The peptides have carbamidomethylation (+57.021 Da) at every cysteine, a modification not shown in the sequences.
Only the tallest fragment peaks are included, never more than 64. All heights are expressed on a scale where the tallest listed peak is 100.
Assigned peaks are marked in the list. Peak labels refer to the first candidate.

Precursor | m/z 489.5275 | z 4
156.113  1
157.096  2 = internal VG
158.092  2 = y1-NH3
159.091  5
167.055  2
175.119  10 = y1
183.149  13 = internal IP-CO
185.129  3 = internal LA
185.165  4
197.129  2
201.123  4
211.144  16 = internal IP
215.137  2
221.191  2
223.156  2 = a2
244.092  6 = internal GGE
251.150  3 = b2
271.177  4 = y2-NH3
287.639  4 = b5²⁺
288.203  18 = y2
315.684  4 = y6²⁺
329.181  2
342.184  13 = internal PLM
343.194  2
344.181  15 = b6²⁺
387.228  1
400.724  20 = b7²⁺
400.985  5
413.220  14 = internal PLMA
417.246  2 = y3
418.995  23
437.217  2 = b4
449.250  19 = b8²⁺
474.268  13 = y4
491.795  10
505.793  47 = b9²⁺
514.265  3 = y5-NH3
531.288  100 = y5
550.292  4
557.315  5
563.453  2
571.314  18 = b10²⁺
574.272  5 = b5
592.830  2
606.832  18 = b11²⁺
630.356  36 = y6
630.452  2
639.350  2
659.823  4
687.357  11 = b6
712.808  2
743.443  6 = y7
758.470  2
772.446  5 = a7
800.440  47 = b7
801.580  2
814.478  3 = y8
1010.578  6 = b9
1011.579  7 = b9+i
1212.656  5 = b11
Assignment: HLADHLIPLMALVGGEIR
Posterior probability: 99%
Modifications: none | Calculated mass: 1954.0822 Da | Matched intensity: 85% | Protein match: RNA 3'-terminal phosphate cyclase (rtcA, O66884) | Protein positions: 305-322 | Protein's organism: Aquifex aeolicus | Measured neutral mass: 1954.081 Da | Order taken from the database: H1-L2, A3-D4

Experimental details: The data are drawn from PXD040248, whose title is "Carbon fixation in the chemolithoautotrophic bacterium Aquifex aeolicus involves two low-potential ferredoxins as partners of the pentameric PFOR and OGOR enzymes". The analysed material came from Aquifex aeolicus. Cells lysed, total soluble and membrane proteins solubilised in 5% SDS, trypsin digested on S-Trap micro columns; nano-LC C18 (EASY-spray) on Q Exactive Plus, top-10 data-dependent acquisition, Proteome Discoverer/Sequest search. Sample details: strain: VF5; material: cells; medium: SME mineral medium with thiosulfate under H2/CO2; time: late exponential phase; extract: total protein extract (5% SDS), S-Trap digestion. Protease: trypsin. Fragmentation type: HCD.